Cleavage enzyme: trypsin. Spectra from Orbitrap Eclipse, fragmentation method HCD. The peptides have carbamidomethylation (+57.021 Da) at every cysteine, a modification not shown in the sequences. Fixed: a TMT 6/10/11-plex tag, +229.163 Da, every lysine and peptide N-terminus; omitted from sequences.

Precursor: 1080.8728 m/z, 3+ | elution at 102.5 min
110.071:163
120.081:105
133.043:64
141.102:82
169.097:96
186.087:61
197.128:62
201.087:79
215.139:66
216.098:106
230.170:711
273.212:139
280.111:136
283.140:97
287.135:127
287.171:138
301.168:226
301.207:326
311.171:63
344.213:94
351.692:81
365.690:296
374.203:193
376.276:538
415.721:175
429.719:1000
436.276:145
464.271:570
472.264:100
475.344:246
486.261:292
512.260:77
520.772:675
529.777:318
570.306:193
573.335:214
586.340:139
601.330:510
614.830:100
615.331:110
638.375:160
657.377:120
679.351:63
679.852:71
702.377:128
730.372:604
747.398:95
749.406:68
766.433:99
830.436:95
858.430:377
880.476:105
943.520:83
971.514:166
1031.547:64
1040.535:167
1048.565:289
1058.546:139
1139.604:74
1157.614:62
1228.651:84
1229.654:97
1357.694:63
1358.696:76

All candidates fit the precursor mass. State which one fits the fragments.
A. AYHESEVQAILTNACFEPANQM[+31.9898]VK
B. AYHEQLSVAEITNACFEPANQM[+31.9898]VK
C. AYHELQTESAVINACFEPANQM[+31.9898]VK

B, peptide AYHEQLSVAEITNACFEPANQM[+31.9898]VK.

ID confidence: good
Explained peaks: 110.071: Imm-H | 120.081: Imm-F | 133.043: Imm-C(cam) | 141.102: int. PA-CO | 169.097: int. PA | 186.087: int. NA | 197.128: int. IT-H2O | 201.087: int. AE | 215.139: int. IT | 216.098: int. TN | 230.170: cleaved tag | 273.212: a1 | 283.140: int. PAN | 287.135: int. TNA | 301.168: b3^2+ | 301.207: b1 | 365.690: b4^2+ | 376.276: y1 | 429.719: b5^2+ | 436.276: a2 | 464.271: b2 | 475.344: y2 | 486.261: b6^2+ | 520.772: b7-H2O^2+ | 529.777: b7^2+ | 570.306: b8-H2O^2+ | 573.335: a3 | 601.330: b3 | 614.830: b9^2+ | 615.331: b9^2+ iso1 | 638.375: y3 | 679.351: b10^2+ | 679.852: b10^2+ iso1 | 702.377: a4 | 730.372: b4 | 749.406: y4-NH3 | 766.433: y4 | 830.436: a5 | 858.430: b5 | 880.476: y5 | 943.520: a6 | 971.514: b6 | 1031.547: y7-NH3 | 1040.535: b7-H2O | 1048.565: y7 | 1058.546: b7 | 1139.604: b8-H2O | 1157.614: b8 | 1228.651: b9 | 1229.654: b9 iso1 | 1357.694: b10 | 1358.696: b10 iso1